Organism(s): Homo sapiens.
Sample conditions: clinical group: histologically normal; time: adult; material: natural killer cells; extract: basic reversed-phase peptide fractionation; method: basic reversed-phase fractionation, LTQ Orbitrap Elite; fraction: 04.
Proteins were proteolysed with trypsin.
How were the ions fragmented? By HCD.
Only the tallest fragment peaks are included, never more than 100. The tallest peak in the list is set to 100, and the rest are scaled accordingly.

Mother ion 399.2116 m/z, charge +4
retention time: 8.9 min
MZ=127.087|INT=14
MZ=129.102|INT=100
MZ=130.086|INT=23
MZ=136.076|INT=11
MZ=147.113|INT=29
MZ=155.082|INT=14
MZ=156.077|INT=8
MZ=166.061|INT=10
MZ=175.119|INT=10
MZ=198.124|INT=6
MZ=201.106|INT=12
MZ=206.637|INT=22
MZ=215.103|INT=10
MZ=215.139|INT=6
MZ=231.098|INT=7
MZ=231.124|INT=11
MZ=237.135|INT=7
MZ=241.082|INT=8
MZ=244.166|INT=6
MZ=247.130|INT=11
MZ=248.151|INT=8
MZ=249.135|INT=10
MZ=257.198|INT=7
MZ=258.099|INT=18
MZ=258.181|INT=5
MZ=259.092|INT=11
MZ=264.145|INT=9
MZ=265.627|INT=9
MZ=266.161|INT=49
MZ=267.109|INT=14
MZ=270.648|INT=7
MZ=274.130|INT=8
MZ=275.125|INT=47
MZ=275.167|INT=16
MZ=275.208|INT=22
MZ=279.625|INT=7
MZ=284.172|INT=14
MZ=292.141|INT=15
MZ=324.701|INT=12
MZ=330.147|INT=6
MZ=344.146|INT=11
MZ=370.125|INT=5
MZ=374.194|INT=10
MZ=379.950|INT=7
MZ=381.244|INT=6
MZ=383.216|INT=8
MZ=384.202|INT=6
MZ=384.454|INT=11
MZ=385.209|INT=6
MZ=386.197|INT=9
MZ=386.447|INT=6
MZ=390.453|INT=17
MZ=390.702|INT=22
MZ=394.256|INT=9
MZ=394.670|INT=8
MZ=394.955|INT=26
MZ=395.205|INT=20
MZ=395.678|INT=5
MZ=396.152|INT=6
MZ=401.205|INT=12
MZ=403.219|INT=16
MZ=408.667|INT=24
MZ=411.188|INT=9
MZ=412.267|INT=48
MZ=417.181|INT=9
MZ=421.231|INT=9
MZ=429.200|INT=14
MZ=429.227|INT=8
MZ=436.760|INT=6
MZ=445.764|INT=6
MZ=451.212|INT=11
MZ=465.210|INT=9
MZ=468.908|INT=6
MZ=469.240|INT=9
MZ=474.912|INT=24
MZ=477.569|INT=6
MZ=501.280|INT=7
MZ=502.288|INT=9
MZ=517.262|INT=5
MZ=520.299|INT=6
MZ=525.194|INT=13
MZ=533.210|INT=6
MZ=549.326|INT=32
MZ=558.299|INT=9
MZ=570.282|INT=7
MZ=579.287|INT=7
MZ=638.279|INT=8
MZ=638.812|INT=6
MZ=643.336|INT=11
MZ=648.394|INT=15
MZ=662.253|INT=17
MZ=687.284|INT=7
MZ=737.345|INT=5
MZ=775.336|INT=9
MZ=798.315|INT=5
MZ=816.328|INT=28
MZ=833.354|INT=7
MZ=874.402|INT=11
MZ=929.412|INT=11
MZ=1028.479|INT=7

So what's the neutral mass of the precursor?
1592.817 Da, where the mass equals 4 times (m/z − 1.00728).

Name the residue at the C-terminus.
Lysine (K).

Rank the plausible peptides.
(+43.01)-KHHEEEIVHHKK
ID confidence: 0.99

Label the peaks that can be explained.
y1-H2O at 129.10 | y1-NH3 at 130.09 | y1 at 147.11 | y3-NH3++ at 198.12 | y3++ at 206.64 | b3-NH3++ at 215.10 | y2-H2O at 257.20 | y2-NH3 at 258.18 | y4++ at 275.17 | y2 at 275.21 | b4-NH3++ at 279.63 | b2-NH3 at 292.14 | y5++ at 324.70 | b5-NH3++ at 344.15 | int(VHH) at 374.19 | y6++ at 381.24 | y3-H2O at 394.26 | p-NH3++++ at 394.96 | p-NH3++++ iso1 at 395.21 | int(HEE) at 396.15 | int(HHK) at 403.22 | b6-NH3++ at 408.67 | y3 at 412.27 | b6++ at 417.18 | b3-NH3 at 429.20 | y10+++ at 429.23 | y7-H2O++ at 436.76 | y7++ at 445.76 | b7-NH3++ at 465.21 | y11+++ at 474.91 | y8-H2O++ at 501.28 | int(VHHK) at 502.29 | int(HEEE) at 525.19 | int(HHEE) at 533.21 | y4 at 549.33 | y10++ at 643.34 | y5 at 648.39 | b5-NH3 at 687.28 | b6-NH3 at 816.33 | b6 at 833.35 | b7-NH3 at 929.41 | b8-NH3 at 1028.48

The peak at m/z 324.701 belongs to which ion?
That peak, m/z 324.701, is y5++: the last 5 residues (VHHKK), charge 2+.

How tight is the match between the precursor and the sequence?
The m/z calculates to 399.2116, so the error is +0.1 ppm.